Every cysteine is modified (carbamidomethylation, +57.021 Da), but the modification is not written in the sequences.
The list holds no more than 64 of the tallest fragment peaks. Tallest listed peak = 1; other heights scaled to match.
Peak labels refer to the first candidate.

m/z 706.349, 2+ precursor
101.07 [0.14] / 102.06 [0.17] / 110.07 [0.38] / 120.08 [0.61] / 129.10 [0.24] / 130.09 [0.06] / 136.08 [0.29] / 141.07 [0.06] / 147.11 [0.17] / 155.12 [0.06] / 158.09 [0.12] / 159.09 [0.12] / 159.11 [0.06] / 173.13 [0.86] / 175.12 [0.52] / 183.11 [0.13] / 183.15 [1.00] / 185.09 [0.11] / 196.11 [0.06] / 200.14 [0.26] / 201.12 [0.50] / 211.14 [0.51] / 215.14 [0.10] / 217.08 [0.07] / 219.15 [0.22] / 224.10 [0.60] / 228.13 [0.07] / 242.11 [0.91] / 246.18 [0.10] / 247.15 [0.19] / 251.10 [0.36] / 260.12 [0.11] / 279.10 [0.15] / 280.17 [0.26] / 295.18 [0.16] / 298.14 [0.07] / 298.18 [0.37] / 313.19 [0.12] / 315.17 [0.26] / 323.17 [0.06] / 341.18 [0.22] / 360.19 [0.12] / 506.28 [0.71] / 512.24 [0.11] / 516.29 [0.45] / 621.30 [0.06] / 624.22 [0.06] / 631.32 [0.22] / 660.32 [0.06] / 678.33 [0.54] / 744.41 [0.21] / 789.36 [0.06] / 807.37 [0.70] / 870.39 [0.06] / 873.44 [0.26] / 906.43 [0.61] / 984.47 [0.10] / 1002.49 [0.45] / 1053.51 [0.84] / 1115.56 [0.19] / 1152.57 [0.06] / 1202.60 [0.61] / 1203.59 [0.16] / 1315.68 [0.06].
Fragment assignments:
| m/z | ion |
|---|---|
| 175.12 | y1 +R |
| 506.28 | y4 +MSL |
| 621.30 | y5 +D |
| 678.33 | y6 +G |
| 807.37 | y7 +E |
| 1053.51 | y9 +FV |
| 1152.57 | y10 +V |
| 260.12 | b3 +GTT |
| 906.43 | b9 |
| 158.09 | y1-NH3 |
| 660.32 | y6-H2O |
| 789.36 | y7-H2O |
| 141.07 | b2-H2O |
| 242.11 | b3-H2O |
| 341.18 | b4-H2O |
| 102.06 | Imm-E |
| 120.08 | Imm-F |
Call: GTTVFVEGDMSLR (confidence 99%)
Modified residues: none
Chemical formula: C60H98N16O21S
Matched intensity: 36%
Backbone bonds with an ion: 7 of 12
Observed mass: 1410.683 Da
Order not shown by the fragments: G1-T3, F5-V6, M10-L12

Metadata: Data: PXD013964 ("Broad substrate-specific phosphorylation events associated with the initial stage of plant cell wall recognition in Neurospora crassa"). The sample analysed here came from Neurospora crassa. Experimental condition: strain: FGSC 2489; genotype: wild type; medium: Vogel's salts, pre-grown on 2% sucrose; treatment: cellobiose; dose: 0.5%; time: 2 minute. Protein cleavage by trypsin. The instrument in this experiment was Q Exactive.